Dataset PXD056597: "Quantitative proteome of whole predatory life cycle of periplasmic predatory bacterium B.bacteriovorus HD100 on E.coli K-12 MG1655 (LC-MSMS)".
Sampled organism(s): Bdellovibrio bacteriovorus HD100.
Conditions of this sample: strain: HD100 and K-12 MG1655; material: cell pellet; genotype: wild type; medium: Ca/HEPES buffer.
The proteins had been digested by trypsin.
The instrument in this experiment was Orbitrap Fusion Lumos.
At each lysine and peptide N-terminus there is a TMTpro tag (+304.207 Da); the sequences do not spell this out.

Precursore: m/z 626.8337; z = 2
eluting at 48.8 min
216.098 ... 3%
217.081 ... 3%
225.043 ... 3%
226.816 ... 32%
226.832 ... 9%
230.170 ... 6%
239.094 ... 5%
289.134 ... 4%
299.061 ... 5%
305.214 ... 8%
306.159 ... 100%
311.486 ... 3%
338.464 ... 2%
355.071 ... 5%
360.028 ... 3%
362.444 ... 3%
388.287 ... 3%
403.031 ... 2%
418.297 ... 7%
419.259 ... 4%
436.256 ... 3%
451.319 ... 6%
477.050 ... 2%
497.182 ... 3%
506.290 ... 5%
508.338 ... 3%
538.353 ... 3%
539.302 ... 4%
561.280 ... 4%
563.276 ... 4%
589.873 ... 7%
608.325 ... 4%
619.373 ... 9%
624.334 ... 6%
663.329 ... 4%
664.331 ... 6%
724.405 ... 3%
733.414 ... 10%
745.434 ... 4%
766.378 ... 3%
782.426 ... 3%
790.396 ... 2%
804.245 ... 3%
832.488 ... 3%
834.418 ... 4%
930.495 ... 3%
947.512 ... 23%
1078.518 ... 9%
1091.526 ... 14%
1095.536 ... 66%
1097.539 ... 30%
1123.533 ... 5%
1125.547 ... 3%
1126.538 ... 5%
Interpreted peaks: 289.134 y2-NH3, 305.214 intact tag, 306.159 y2, 419.259 b1, 506.290 b2, 619.373 b3, 733.414 b4, 832.488 b5, 834.418 y7, 930.495 b6-NH3, 947.512 b6
First choice: NSLNVDMR, 0.98
Monoisotopic mass: 1251.6566 Da; Precursor mass error: -3.0 ppm; Matched intensity: 36%; Protein match: Putative auxin-regulated protein (Bd1990, Q6MLL7); Position in protein: 390-397; Neutral mass: 1251.653 Da